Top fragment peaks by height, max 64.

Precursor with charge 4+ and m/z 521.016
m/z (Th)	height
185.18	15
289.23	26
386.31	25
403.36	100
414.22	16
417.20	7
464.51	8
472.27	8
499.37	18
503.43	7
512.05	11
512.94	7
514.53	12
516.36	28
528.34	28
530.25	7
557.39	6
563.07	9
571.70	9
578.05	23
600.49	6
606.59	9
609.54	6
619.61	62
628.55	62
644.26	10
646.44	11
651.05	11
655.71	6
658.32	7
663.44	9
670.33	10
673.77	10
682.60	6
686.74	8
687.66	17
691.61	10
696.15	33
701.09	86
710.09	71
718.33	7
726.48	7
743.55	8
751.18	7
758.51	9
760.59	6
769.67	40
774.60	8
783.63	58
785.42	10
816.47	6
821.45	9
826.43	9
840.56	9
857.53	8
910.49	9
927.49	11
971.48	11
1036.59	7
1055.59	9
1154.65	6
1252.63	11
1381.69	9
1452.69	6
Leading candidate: IAESEKYPHVTYFLNGGR, 0.99
Modified residues: none
Chemical formula: C95H141N25O28
Monoisotopic mass: 2080.0378 Da
Explained intensity: 62%
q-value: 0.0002
Order not fixed by the main ion series: I1-A2, E3-E5, P8-H9, G16-R18
Peak assignments:
| m/z | ion |
|---|---|
| 185.18 | b2 |
| 289.23 | y3 |
| 403.36 | y4 |
| 464.51 | y8²⁺ |
| 499.37 | y5-NH3 |
| 516.36 | y5 |
| 528.34 | b9²⁺ |
| 530.25 | b5 |
| 578.05 | b10²⁺ |
| 619.61 | b11-H2O²⁺ |
| 628.55 | b11²⁺ |
| 646.44 | y6-NH3 |
| 658.32 | b6 |
| 663.44 | y6 |
| 701.09 | b12-H2O²⁺ |
| 710.09 | b12²⁺ |
| 774.60 | b13-H2O²⁺ |
| 783.63 | b13²⁺ |
| 821.45 | b7 |
| 826.43 | y7 |
| 910.49 | y8-NH3 |
| 927.49 | y8 |
| 1055.59 | b9 |
| 1154.65 | b10 |

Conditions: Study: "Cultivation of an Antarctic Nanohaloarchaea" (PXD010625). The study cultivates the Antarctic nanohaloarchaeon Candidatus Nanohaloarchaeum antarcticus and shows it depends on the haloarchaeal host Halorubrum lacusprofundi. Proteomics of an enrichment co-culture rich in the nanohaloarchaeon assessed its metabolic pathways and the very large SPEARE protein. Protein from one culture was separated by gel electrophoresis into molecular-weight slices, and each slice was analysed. The sample: run type: fraction series; organism: Candidatus Nanohaloarchaeum antarcticus with Halorubrum lacusprofundi (enrichment co-culture); material: cells (whole cell protein extract); extract: SDS-PAGE gel slice, in-gel trypsin digest; fraction: gel slice 52-95 kDa. The digest was prepared with trypsin. For these measurements the instrument was Orbitrap Fusion Lumos. Fragment masses are of low resolution, good to about 0.5 m/z.